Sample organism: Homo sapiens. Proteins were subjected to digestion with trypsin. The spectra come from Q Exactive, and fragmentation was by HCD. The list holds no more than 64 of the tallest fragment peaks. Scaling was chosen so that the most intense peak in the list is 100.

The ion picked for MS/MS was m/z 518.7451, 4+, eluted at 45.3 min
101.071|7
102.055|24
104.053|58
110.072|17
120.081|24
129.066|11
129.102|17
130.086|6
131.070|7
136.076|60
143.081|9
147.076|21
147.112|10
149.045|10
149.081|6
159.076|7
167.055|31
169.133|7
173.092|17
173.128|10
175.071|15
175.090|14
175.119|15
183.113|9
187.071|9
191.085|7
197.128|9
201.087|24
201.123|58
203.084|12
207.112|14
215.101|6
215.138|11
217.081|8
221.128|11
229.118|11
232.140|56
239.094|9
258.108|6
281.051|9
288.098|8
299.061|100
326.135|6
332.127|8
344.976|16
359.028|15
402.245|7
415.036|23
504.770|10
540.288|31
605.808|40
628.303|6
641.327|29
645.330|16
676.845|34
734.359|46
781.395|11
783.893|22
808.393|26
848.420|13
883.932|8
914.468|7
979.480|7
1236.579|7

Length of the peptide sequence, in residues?
20 residues.

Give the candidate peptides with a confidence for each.
1) SSMAEVDAAMAARPHSIDGR	99%

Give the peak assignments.
104.053 imm M; 232.140 y2; 734.359 y14^2; 605.808 y11^2; 676.845 y13^2; 540.288 y10^2; 641.327 y12^2; 102.055 imm E; 783.893 y15^2; 147.076 a2; 110.072 imm H; 175.071 b2; 175.119 y1; 848.420 y16^2; 781.395 y7; 504.770 y9^2; 288.098 b3-H2O; 332.127 MAE internal; 883.932 y17^2; 258.108 DAA internal

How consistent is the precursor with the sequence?
Taking 518.7467 as the calculated m/z, the error equals -3.0 ppm.

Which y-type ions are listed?
y1, y2, y7, y9, y10, y11, y12, y13, y14, y15, y16 and y17.

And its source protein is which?
Heterogeneous nuclear ribonucleoproteins A2/B1 (HNRNPA2B1, P22626), residues 70 to 89.

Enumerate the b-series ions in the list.
b2.